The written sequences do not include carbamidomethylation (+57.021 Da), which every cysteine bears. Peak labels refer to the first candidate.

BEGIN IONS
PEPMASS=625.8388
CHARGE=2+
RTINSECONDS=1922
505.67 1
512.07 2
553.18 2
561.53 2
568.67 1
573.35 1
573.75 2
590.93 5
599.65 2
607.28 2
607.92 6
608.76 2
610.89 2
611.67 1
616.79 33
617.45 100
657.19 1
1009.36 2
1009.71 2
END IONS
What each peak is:
  1009.71 y10
  616.79 prec-H2O^2+
First choice: QIGGPMHQLAAK [90%]
Elemental formula: C54H91N17O15S
Calculated monoisotopic mass: 1249.6601 Da
Error: +2.3 ppm
Precursor neutral mass: 1249.663 Da

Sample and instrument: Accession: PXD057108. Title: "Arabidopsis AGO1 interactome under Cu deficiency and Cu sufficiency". The specimen is from Arabidopsis thaliana. Protease: trypsin. Which instrument and fragmentation? Orbitrap Fusion and CID. Fragment tolerance: 0.5 m/z.